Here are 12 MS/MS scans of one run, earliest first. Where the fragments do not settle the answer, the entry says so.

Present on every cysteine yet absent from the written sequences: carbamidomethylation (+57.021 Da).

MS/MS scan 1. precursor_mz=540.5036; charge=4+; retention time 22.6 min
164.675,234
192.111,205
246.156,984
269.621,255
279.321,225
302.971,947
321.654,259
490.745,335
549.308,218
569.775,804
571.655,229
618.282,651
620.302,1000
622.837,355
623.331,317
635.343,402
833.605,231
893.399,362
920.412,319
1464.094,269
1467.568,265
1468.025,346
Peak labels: 246.156 y2 | 490.745 y9^2+ | 569.775 y11^2+ | 620.302 y12^2+ | 618.282 b6 | 920.412 b9
Candidates, best first:
1. SRTGSESSQTGTSTTSSRN(+0.98)AR | highly likely, 90%
Calculated monoisotopic mass: 2157.9846 Da
Bonds covered: 5 of 20

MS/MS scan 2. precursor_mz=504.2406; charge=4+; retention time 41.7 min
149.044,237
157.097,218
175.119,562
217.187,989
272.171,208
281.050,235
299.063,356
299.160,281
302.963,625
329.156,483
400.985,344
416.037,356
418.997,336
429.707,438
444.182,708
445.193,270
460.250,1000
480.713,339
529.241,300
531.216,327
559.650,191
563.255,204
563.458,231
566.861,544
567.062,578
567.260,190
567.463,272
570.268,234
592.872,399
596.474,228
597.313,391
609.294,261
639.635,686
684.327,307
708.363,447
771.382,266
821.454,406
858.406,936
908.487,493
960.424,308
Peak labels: 175.119 y1 | 460.250 y4 | 597.313 y5 | 299.160 y5^2+ | 771.382 y7 | 858.406 y8 | 429.707 y8^2+ | 639.635 y17^3+ | 529.241 b9^2+ | 570.268 b10-NH3^2+ | 157.097 a2
Candidates, best first:
1. PSEERICNAVSSSHGLDR | highly likely, 90%
Calculated monoisotopic mass: 2012.9334 Da
Bonds covered: 7 of 17

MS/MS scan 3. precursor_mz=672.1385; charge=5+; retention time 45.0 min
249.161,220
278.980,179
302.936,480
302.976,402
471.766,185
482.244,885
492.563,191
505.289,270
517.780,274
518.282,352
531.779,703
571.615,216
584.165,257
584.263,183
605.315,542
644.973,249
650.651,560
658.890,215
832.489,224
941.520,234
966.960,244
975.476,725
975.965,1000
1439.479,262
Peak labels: 941.520 y8 | 975.476 y18^2+ | 650.651 y18^3+ | 482.244 b8^2+ | 531.779 b9^2+ | 605.315 b10^2+ | 966.960 y18-NH3^2+ | 249.161 a2
Candidates, best first:
1. YLIHNHANVFPVPDQGGSHTQTPPQKDTQK as its M+2 isotope | about even, 55%

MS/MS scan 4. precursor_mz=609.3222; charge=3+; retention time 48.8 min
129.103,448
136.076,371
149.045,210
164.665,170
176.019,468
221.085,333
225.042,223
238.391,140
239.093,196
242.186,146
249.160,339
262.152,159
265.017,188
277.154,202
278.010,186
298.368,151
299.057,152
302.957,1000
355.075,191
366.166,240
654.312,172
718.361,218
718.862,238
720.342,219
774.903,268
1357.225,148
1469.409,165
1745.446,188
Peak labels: 262.152 y2 | 720.342 y6 | 654.312 y11^2+ | 718.361 y12^2+ | 774.903 y13^2+ | 277.154 b2 | 249.160 a2 | 136.076 imm. Y | 718.862 y12^2+ isotope
Candidates, best first:
1. IYLKGECLKEISESR as its M+1 isotope | highly likely, 90%
Calculated monoisotopic mass: 1823.9451 Da
Bonds covered: 5 of 14

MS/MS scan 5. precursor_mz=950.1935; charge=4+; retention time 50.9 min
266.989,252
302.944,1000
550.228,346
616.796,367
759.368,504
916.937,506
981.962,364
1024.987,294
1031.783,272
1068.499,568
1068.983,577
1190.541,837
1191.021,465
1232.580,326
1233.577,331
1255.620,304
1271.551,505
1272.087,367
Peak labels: 1232.580 y10 | 616.796 y10^2+ | 759.368 y13^2+ | 916.937 y16^2+ | 1024.987 y18^2+ | 1068.499 y19^2+ | 1271.551 y22^2+ | 1255.620 b11 | 1233.577 y10 isotope
Candidates, best first:
1. LREPSLSTQNEYNESSESEVSPTPYKNDQTPNR as its M+1 isotope | about even, 55%

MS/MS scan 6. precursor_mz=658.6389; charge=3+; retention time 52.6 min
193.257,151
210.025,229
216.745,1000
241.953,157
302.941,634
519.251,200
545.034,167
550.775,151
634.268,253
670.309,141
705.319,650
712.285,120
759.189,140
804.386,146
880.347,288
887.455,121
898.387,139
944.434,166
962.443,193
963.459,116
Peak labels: 519.251 y4 | 634.268 y5 | 705.319 y6 | 804.386 y7 | 962.443 y9 | 712.285 b6 | 898.387 b8 | 670.309 b13^2+ | 944.434 y9-H2O | 880.347 b8-H2O
Candidates, best first:
1. AHLDCDVSLGTVADESQR as its M+1 isotope | highly likely, 90%
Calculated monoisotopic mass: 1971.8956 Da
Bonds covered: 7 of 17

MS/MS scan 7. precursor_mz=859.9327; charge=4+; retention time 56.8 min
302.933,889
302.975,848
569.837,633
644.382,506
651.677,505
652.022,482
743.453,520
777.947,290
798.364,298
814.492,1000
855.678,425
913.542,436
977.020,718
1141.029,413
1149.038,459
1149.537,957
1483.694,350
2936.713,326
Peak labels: 644.382 y5 | 743.453 y6 | 814.492 y7 | 913.542 y8 | 569.837 y10^2+ | 777.947 y14^2+ | 1483.694 b15 | 1149.038 b22^2+ | 1149.537 b22^2+ isotope
Candidates, best first:
1. STEFSGSKTSLDSGVPHYSVTEPQVAVNKINR as its M+2 isotope | about even, 55%
2. STEFSGSKTSLDSGVPHYSVTEPQ(+0.98)VAVNKINR as its M+1 isotope | less likely, 5%
A deamidated peptide is hard to tell from a heavier isotope of the unmodified one.

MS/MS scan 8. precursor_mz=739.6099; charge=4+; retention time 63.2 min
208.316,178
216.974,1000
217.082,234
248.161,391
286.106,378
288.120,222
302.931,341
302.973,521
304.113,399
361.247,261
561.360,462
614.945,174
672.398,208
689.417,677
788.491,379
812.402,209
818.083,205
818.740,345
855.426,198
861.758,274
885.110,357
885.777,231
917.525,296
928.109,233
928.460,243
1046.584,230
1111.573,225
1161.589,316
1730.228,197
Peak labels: 248.161 y2 | 361.247 y3 | 561.360 y5 | 689.417 y6 | 788.491 y7 | 917.525 y8 | 1046.584 y9 | 1161.589 y10 | 217.082 b2 | 288.120 b3 | 672.398 y6-NH3
Candidates, best first:
1. SEAAESGSPETKKPTFM(+15.99)DEEVQSILTK | highly likely, 85%
Calculated monoisotopic mass: 2954.4067 Da
Bonds covered: 10 of 26

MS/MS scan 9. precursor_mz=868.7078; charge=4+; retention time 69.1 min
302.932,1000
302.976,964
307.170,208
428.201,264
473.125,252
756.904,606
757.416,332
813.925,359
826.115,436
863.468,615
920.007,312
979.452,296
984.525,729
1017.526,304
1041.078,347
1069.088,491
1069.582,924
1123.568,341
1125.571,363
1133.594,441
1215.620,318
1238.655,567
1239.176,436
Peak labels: 756.904 y14^2+ | 813.925 y15^2+ | 863.468 y16^2+ | 920.007 y17^2+ | 984.525 y18^2+ | 1041.078 y19^2+ | 1069.582 y20^2+ | 1133.594 y21^2+ | 1238.655 y23^2+ | 826.115 y23^3+
Candidates, best first:
1. SSGTASSVAFTPLQGLEIVNPQAAEKKVAEAN(+0.98)QK | less likely, 30%
2. SSGTASSVAFTPLQGLEIVNPQAAEKKVAEANQ(+0.98)K | less likely, 20%
3. SSGTASSVAFTPLQGLEIVNPQ(+0.98)AAEKKVAEANQK | less likely, 20%
Too few site-determining ions to place the modification firmly.

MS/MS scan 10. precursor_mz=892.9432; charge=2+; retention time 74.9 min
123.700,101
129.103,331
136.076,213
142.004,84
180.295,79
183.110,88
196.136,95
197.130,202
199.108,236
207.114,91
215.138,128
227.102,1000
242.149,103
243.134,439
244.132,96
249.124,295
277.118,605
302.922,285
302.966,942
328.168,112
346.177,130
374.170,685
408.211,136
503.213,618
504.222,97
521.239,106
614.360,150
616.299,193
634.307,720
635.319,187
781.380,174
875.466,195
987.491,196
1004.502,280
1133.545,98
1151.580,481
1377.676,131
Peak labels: 408.211 y3 | 634.307 y5 | 781.380 y6 | 215.138 b2 | 614.360 b6 | 875.466 b8 | 1004.502 b9 | 1151.580 b10 | 1377.676 b12 | 243.134 y2-H2O | 616.299 y5-H2O | 197.130 b2-H2O | 987.491 b9-NH3 | 1133.545 b10-H2O | 374.170 int EFP | 503.213 int EFPE | 521.239 int FEFP
Candidates, best first:
1. LTGKDVNFEFPEFQ(+0.98)L | highly likely, 85%
Calculated monoisotopic mass: 1783.8669 Da
Bonds covered: 6 of 14

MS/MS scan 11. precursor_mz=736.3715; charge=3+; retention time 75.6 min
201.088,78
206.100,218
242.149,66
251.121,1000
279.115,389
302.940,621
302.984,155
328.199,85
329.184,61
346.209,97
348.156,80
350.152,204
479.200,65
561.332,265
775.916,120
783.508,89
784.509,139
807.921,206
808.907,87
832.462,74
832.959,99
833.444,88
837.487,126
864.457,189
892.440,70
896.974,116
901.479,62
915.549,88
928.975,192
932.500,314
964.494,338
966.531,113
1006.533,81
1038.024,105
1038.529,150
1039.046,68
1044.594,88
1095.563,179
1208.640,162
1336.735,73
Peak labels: 346.209 y3 | 561.332 y5 | 837.487 y7 | 966.531 y8 | 1095.563 y9 | 1208.640 y10 | 1336.735 y11 | 807.921 y13^2+ | 864.457 y14^2+ | 928.975 y15^2+ | 964.494 y16^2+ | 1038.024 y17^2+ | 279.115 b2 | 350.152 b3 | 479.200 b4 | 328.199 y3-H2O | 329.184 y3-NH3 | 775.916 y13-CH4SO^2+ | 832.462 y14-CH4SO^2+ | 896.974 y15-CH4SO^2+ | 932.500 y16-CH4SO^2+ | 251.121 a2 | 201.088 int AE | 348.156 int FAE | 832.959 y14-CH4SO^2+ isotope | 1038.529 y17^2+ isotope
Candidates, best first:
1. MFAEIM(+15.99)MKIEEYISKQAK as its M+1 isotope | about even, 50%
2. MFAEIMM(+15.99)KIEEYISKQAK as its M+1 isotope | about even, 50%
Too few site-determining ions to place the modification firmly.

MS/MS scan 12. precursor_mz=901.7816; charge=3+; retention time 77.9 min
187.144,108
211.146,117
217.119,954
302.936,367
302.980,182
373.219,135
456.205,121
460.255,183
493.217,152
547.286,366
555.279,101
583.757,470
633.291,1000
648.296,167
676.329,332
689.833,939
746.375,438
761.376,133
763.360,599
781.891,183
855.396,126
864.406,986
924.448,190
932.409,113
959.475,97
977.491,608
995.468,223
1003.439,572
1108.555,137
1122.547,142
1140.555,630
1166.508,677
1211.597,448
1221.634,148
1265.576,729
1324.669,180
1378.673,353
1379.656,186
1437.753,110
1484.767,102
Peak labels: no assignments
Candidates, best first: none found

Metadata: This sample is of Homo sapiens origin. Recorded for this sample: strain: HEK293; material: cells; extract: FLAG immunoprecipitation. Digestion protease: trypsin. Mass spectrometer: Q Exactive HF. Fragmentation method: HCD.